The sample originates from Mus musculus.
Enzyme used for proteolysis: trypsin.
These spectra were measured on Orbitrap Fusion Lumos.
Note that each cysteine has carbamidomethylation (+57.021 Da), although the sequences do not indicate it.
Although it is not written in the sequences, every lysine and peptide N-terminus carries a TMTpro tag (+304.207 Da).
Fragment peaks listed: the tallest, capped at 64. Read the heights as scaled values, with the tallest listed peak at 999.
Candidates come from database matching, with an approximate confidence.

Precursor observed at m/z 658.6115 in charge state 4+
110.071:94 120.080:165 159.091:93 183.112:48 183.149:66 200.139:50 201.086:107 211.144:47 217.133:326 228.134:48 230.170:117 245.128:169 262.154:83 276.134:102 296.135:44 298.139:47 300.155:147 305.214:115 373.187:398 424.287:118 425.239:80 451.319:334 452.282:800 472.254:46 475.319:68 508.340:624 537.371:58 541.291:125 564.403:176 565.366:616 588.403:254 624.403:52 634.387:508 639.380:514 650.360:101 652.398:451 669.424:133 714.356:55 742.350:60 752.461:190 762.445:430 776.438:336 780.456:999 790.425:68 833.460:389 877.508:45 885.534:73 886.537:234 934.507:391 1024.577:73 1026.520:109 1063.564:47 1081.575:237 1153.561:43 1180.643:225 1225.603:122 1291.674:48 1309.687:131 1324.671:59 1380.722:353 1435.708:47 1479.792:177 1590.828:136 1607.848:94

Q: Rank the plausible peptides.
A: FLSQPFQVAEVFTGHMGK
Chance of being right: 99%
Also possible: none

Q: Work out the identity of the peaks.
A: y1 (451.319) | y2 (508.340) | y3 (639.380) | y4 (776.438) | y5 (833.460) | y6 (934.507) | y7 (1081.575) | y7²⁺ (541.291) | y8 (1180.643) | y9 (1309.687) | y10 (1380.722) | y11 (1479.792) | y12 (1607.848) | b1 (452.282) | b2 (565.366) | b3 (652.398) | b4 (780.456) | b5 (877.508) | b6 (1024.577) | y7-H2O (1063.564) | y9-H2O (1291.674) | y12-NH3 (1590.828) | b3-H2O (634.387) | b4-H2O (762.445) | a1 (424.287) | a2 (537.371) | a3 (624.403) | a4 (752.461) | internal-QV-CO (200.139) | internal-AE (201.086) | internal-PF-CO (217.133) | internal-QV (228.134) | internal-PF (245.128) | internal-FQ (276.134) | internal-TGH (296.135) | internal-VAE (300.155) | internal-QPF (373.187) | internal-PFQV (472.254) | immonium H (110.071) | immonium F (120.080) | tag ion (305.214)

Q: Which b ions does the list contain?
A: b1, b2, b3, b4, b5 and b6.

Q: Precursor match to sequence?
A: The error is -0.3 ppm, given a calculated m/z of 658.6117.

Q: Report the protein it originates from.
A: ATP synthase F(1) complex catalytic subunit beta, mitochondrial (Atp5f1b, P56480), residues 463 to 480.